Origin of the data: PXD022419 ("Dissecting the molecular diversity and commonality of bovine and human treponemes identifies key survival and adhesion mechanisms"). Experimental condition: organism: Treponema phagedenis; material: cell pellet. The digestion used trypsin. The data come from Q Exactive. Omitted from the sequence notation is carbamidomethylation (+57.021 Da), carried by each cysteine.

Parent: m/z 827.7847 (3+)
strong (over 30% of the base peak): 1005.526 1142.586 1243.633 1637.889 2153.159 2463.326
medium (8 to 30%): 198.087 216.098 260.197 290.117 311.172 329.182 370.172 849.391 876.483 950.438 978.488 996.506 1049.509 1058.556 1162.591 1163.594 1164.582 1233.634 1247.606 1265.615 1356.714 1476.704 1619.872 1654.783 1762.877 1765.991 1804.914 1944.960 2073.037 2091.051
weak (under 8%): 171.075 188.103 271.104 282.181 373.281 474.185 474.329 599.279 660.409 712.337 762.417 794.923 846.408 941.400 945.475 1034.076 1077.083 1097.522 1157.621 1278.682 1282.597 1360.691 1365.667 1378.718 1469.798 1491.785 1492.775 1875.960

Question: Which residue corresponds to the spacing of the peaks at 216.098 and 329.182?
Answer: The two peaks differ by 113.084; this matches leucine or isoleucine (L/I), residue mass 113.084.

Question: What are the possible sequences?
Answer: {"QSISGGSVKPALLTHESEWTLLK": "99%"}

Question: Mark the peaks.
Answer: {"a2": 188.103, "b2-H2O": 198.087, "b2": 216.098, "y2": 260.197, "internal PAL": 282.181, "b3-H2O": 311.172, "b3": 329.182, "y3": 373.281, "y4": 474.329, "b7-H2O": 599.279, "y5": 660.409, "b16-NH3++": 794.923, "y7": 876.483, "y8": 1005.526, "y20++": 1077.083, "y9": 1142.586, "y10": 1243.633, "y11": 1356.714, "y12": 1469.798, "y14-H2O": 1619.872, "y14": 1637.889, "y15": 1765.991, "b18-NH3": 1804.914, "b20-H2O": 2091.051, "y20": 2153.159}
Apparently also in the isolation window: GMTMAIVTHEMSFAK [z=2] - b3 290.117, y6 712.337, y7 849.391, y8 950.438, y9 1049.509, y10 1162.591, y11 1233.634